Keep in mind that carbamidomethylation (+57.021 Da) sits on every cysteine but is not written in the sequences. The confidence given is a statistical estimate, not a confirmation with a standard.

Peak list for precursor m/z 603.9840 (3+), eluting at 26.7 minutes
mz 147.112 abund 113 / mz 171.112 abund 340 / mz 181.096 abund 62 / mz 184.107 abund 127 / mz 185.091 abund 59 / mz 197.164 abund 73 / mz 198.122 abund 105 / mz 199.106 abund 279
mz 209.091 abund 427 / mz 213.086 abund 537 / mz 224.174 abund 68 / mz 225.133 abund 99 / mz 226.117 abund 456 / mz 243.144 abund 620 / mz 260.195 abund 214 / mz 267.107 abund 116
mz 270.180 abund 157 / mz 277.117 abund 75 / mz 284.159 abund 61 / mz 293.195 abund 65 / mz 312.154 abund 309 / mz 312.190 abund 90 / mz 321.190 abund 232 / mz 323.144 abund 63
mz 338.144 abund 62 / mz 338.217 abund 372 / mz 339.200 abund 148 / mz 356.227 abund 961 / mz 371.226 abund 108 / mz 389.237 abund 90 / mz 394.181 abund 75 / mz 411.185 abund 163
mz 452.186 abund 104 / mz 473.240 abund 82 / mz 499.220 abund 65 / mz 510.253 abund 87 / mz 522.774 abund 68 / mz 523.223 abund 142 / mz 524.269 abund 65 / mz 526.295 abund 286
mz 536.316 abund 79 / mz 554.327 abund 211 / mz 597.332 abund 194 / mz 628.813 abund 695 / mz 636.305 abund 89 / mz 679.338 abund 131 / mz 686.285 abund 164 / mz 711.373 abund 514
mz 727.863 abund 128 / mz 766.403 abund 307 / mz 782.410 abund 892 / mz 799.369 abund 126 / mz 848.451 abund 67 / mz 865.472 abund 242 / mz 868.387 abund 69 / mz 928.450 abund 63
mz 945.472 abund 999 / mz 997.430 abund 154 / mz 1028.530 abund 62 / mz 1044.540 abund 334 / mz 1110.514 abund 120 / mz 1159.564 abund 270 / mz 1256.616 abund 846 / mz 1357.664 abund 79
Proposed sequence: NKLPTPDVYANAHELK (0.99)
Modifications: none
Calculated mass: 1808.9421 Da
Share of listed intensity explained: 84%
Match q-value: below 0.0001
From protein: 7-carboxy-7-deazaguanine synthase (queE, A5FMQ1)
Neutral mass: 1808.930 Da
Order taken from the database: none
Peak identities: y8 (945.472); b3 (356.227); y7 (782.410); y11 (1256.616); y11²⁺ (628.813); b2 (243.144); internal-PD (213.086); y6 (711.373); b2-NH3 (226.117); b3-H2O (338.217); internal-PT-CO (171.112); y9 (1044.540); internal-PDV (312.154); b7 (766.403); y4 (526.295); internal-PT (199.106); y10 (1159.564); b8 (865.472); y2 (260.195); b5 (554.327); y5 (597.332); internal-PTPD (411.185); b3-NH3 (339.200); y12²⁺ (679.338); y13²⁺ (727.863); internal-HE (267.107); y1 (147.112); y3-H2O (371.226); internal-NAHE (452.186); b2-H2O (225.133); y3 (389.237); internal-LPT (312.190); internal-PTPDV (510.253); y8²⁺ (473.240); b5-H2O (536.316); y12 (1357.664); internal-ANAH (394.181); y9²⁺ (522.774); y15²⁺ (848.451); internal-NAH (323.144); y8-NH3 (928.450); b9 (1028.530); internal-PT-H2O (181.096); internal-AHE (338.144); internal-PD-CO (185.091)

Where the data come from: Species of origin: Flavobacterium johnsoniae UW101. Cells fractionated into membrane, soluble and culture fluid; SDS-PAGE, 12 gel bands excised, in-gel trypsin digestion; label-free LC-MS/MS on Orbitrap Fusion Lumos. Conditions of this sample: strain: UW101; material: soluble fraction; extract: SDS-PAGE gel bands, trypsin digest. The proteins underwent trypsin digestion. Measured on Orbitrap Fusion Lumos.